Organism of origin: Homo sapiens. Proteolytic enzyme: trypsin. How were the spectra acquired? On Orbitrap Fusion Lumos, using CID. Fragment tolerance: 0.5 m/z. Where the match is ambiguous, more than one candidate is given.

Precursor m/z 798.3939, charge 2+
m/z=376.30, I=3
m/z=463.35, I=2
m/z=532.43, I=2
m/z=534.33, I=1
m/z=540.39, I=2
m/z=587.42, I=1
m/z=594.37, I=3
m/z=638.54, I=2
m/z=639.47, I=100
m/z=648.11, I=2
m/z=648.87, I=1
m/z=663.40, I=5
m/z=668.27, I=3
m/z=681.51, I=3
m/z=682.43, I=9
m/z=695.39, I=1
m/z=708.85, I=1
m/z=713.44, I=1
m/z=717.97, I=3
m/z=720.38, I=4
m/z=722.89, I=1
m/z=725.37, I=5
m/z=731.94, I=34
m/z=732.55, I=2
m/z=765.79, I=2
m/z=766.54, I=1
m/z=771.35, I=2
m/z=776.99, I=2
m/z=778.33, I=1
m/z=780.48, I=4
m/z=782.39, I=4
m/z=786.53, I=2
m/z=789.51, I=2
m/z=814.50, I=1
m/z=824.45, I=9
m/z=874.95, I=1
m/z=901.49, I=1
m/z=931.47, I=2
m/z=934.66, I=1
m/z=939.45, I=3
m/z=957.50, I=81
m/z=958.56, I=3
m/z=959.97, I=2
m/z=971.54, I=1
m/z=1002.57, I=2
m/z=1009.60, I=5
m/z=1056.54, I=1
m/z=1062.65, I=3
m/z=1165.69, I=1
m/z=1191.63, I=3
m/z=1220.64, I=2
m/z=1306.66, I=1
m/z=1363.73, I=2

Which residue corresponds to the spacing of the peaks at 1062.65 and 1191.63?
The distance between the peaks is 128.98, which fits the residue mass of glutamate (E), 129.04.

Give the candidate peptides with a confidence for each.
(tmt)-FYVPPTQEDGVD (0.99)

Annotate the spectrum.
540.39,b2
639.47,b3
682.43,b10^2+
789.51,parent-H2O^2+
939.45,y9-H2O
957.50,y9
958.56,y9 13C
1062.65,b7
1191.63,b8
1363.73,b10

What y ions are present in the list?
y9.

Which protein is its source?
FACT complex subunit SSRP1 (SSRP1, Q08945), residues 165 to 176.

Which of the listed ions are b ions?
b2, b3, b7, b8 and b10.

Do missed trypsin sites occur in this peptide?
Zero.